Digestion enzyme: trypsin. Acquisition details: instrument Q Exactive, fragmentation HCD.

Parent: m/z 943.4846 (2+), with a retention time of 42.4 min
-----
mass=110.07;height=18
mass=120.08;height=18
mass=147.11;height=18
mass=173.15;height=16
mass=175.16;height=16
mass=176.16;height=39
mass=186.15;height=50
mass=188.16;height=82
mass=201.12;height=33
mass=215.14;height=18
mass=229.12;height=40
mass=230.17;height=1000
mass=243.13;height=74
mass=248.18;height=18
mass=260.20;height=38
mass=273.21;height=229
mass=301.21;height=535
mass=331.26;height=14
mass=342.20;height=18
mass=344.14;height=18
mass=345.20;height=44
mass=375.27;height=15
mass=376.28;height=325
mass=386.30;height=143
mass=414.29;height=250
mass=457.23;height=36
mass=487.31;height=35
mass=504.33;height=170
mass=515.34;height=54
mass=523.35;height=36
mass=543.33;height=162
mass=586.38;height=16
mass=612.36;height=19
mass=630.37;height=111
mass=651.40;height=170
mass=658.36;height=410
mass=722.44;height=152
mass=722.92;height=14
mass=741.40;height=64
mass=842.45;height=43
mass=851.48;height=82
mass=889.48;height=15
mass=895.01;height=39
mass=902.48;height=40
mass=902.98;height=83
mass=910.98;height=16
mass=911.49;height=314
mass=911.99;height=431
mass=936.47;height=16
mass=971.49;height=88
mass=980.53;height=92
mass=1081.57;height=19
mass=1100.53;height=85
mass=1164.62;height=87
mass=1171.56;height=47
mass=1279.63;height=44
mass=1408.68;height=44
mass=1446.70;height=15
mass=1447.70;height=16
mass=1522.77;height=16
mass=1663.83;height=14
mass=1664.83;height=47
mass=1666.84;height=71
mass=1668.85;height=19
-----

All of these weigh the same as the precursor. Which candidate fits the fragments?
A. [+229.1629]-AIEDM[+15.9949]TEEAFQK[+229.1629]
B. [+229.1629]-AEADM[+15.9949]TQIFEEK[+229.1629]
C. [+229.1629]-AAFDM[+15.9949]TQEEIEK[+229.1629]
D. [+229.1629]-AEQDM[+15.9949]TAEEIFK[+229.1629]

[+229.1629]-AIEDM[+15.9949]TEEAFQK[+229.1629], labeled A.

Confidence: 0.99
Fragment annotation: 120.08 -> immonium F; 215.14 -> internal-IE-CO; 230.17 -> cleaved tag; 243.13 -> internal-IE; 273.21 -> a1; 301.21 -> b1; 376.28 -> y1; 386.30 -> a2; 414.29 -> b2; 487.31 -> y2-NH3; 504.33 -> y2; 515.34 -> a3; 543.33 -> b3; 630.37 -> a4; 651.40 -> y3; 658.36 -> b4; 722.44 -> y4; 741.40 -> b5-CH4SO; 842.45 -> b6-CH4SO; 851.48 -> y5; 911.49 -> precursor-CH4SO 2+; 911.99 -> precursor-CH4SO 2+ M+1; 971.49 -> b7-CH4SO; 980.53 -> y6; 1081.57 -> y7; 1100.53 -> b8-CH4SO; 1171.56 -> b9-CH4SO; 1279.63 -> y9-CH4SO; 1408.68 -> y10-CH4SO; 1446.70 -> b11-CH4SO; 1447.70 -> b11-CH4SO M+1